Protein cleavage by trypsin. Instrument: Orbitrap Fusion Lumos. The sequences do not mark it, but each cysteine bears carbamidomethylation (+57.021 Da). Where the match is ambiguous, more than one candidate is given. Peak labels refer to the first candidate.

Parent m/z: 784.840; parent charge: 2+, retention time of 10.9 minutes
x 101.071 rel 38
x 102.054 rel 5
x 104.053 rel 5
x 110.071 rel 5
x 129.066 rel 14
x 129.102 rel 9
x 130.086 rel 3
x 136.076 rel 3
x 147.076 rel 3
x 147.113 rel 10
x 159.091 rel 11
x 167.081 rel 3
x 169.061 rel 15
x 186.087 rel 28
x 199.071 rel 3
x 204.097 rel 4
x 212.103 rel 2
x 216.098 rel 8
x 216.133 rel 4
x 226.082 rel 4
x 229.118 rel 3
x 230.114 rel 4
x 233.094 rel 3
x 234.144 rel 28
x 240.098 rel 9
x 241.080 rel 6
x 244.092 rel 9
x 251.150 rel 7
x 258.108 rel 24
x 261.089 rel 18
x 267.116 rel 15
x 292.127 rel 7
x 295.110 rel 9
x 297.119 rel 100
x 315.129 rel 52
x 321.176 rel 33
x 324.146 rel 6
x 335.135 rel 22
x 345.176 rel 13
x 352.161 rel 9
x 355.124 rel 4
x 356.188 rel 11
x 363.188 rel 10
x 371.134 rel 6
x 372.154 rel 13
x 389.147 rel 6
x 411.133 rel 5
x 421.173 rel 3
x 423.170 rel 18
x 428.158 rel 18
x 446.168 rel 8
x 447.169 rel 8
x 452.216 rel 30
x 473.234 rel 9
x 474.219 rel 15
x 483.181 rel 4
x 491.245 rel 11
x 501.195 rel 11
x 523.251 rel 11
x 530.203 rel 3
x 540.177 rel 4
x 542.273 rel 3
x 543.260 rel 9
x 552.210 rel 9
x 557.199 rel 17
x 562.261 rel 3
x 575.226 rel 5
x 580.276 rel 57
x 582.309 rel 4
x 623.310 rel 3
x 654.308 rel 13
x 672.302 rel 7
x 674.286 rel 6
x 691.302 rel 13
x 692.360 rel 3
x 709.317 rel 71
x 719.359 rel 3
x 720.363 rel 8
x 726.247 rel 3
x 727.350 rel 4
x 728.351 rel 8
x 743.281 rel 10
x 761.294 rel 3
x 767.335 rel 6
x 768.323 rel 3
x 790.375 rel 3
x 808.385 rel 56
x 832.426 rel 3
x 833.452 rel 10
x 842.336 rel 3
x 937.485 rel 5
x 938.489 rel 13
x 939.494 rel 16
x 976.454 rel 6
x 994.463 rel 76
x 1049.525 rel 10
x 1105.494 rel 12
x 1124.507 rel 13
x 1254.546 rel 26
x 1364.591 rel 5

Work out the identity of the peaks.
y(1) +K (147.113), y(2) +S (234.144), y(3) +S (321.176), y(4) +M (452.216), y(5) +A (523.251), y(6) +G (580.276), y(7) +E (709.317), y(8) +V (808.385), y(9) +W (994.463), y(10)^2+ +E (562.261), y(11) +M (1254.546), b(3) +EGQ (315.129), b(4) +M (446.168), b(6) +EW (761.294), y(1)-18 (129.102), y(1)-17 (130.086), y(2)-18 (216.133), y(7)-18 (691.302), y(8)-18 (790.375), y(9)-18 (976.454), y(10)-18 (1105.494), y(12)-18 (1364.591), b(2)-18 (169.061), b(3)-18 (297.119), b(4)-18 (428.158), b(5)-18 (557.199), b(6)-18 (743.281), a(1) (102.054), internal GA (129.066), internal GQ (186.087), internal VE (229.118), internal ME-28 (233.094), internal EGA-18 (240.098), internal EGA (258.108), internal ME (261.089), internal QME (389.147), internal MEW (447.169), internal QMEW (575.226), Imm-Q (101.071), Imm-M (104.053), Imm-W (159.091)

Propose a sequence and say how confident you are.
* EGQMEWVEGAMSSK (confidence 0.99)

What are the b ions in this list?
b3, b4 and b6.

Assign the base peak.
mz=297.119; ion=b(3)-18; description=the first 3 residues (EGQ), charge 1+ after loss of water

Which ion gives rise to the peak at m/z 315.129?
You are looking at b(3) at m/z 315.129, which corresponds to the first 3 residues (EGQ), charge 1+.

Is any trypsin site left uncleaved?
No missed sites.